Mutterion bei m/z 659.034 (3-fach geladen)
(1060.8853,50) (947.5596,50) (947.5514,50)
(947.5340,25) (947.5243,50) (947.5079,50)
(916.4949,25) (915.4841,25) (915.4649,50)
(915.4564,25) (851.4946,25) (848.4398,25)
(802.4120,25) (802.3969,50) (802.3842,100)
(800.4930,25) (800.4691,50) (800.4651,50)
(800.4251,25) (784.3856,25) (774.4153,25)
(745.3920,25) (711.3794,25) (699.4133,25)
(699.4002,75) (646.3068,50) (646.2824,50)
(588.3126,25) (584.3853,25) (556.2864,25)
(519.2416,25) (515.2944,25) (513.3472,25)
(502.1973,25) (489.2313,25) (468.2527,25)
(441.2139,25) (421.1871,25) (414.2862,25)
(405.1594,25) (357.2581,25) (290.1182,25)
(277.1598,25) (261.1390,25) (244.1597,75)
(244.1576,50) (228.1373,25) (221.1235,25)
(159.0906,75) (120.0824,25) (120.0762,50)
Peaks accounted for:
y3	357.26
y5	513.35
y6	584.39
y7	699.40
y8	800.47
y9	947.52
b3	405.16
b6	646.31
b8	802.40
b9	915.48
b8-H2O	784.39
internal-AVG	228.14
internal-AM(+15.99)A	290.12
F immonium	120.08
W immonium	159.09
b9 M+1	916.49
Assignment: WAM(+15.99)AAVVGILFTDAVGLPK
Chance of being right: 0.98
Modified residues: oxidation on M3
Molecular formula: C93H147N21O24S
Calculated monoisotopic mass: 1974.0649 Da
Intensity explained: 33%
Order taken from the database: W1-M3, A4-V6, V7-G8, V15-G16, L17-K19

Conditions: The analysed material came from Chlamydomonas reinhardtii. For digestion, trypsin was used. Recorded on TripleTOF 5600.